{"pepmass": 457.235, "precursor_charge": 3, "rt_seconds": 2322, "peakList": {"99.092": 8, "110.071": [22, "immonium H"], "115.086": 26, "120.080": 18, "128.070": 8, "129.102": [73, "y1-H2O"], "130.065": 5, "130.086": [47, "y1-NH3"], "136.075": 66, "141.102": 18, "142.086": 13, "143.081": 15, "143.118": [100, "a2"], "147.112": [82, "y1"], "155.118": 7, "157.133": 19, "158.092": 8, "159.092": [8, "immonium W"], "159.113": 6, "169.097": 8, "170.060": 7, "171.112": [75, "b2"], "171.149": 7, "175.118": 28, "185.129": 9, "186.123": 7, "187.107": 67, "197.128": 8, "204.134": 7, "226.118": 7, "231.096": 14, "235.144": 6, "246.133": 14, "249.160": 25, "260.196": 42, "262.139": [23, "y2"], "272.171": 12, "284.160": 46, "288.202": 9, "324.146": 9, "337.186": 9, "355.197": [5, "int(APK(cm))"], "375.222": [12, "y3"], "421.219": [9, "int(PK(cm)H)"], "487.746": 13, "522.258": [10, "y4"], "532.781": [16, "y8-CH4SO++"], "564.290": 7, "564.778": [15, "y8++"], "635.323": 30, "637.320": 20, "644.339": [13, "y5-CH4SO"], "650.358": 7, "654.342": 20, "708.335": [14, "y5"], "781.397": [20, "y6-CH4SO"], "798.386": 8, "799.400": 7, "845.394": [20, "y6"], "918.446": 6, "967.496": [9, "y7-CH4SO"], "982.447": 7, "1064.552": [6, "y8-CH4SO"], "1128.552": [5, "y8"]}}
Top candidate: VAAPK(cm)HWM(ox)LDK
Estimated confidence: 75%
Observed mass: 1368.683 Da

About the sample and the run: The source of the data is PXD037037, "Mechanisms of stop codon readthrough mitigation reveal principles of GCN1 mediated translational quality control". The study's record names Caenorhabditis elegans and Homo sapiens. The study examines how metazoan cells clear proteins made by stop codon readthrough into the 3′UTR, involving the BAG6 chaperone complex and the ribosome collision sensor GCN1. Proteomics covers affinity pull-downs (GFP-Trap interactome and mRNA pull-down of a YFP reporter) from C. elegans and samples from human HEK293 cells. Protein cleavage by trypsin. Spectra were acquired by HCD fragmentation; the instrument was Q Exactive HF.